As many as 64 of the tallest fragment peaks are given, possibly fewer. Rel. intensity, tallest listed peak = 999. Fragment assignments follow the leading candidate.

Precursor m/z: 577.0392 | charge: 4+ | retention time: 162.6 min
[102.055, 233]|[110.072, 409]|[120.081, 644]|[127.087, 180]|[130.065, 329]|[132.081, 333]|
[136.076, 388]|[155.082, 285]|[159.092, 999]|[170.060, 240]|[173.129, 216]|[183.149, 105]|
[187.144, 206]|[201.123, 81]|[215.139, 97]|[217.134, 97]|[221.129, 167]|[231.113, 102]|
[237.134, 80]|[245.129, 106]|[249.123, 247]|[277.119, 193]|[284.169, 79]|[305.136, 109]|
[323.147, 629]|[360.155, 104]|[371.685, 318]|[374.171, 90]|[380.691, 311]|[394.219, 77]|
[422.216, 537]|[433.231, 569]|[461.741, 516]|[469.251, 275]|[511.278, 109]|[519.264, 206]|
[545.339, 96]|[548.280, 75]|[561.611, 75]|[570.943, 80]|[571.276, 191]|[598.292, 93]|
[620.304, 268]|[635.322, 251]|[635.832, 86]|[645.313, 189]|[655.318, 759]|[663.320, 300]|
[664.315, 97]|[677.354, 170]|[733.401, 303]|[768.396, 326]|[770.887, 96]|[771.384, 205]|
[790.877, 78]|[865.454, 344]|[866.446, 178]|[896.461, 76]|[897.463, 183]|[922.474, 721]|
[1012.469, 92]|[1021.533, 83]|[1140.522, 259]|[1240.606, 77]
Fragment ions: 284.169 -> y2+ | 469.251 -> y5+ | 598.292 -> y6+ | 655.318 -> y7+ | 768.396 -> y8+ | 865.454 -> y9+ | 433.231 -> y9++ | 922.474 -> y10+ | 461.741 -> y10++ | 1021.533 -> y11+ | 511.278 -> y11++ | 548.280 -> y16+++ | 323.147 -> b3+ | 422.216 -> b4+ | 519.264 -> b5+ | 663.320 -> b7+ | 380.691 -> b8++ | 394.219 -> y4-H2O+ | 305.136 -> b3-H2O+ | 645.313 -> b7-H2O+ | 371.685 -> b8-H2O++ | 635.322 -> a7+ | 127.087 -> PG-CO internal | 155.082 -> PG internal | 173.129 -> TV-CO internal | 201.123 -> TV internal | 217.134 -> PF-CO internal | 221.129 -> FT-CO internal | 231.113 -> FT-H2O internal | 237.134 -> HV internal | 245.129 -> PF internal | 249.123 -> FT internal | 277.119 -> FQ[Deamidated] internal | 374.171 -> PFQ[Deamidated] internal | 102.055 -> imm(E) | 110.072 -> imm(H) | 120.081 -> imm(F)
Best match: GQHVPGSPFQ[Deamidated]FTVGPLGEGGAHK
Assignment confidence: 0.85
Other possibilities: GQHVPGSPFQFTVGPLGEGGAHK picked at isotope +1 0.10
Deamidation and a 13C precursor both add about 1 Da.
PTMs: deamidation on Q10; Error: -0.4 ppm; Bond coverage: 13 of 22; Neutral mass: 2304.128 Da; Order not shown by the fragments: G1-H3, G6-S7, F9-T12, G19-A21, H22-K23

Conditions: The sample is from Homo sapiens. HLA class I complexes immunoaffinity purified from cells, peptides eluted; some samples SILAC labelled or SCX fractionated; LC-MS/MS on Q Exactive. The sample: material: cells; extract: HLA class I bound peptides (immunoprecipitation); fraction: SCX fraction 3. Fragmentation method: HCD.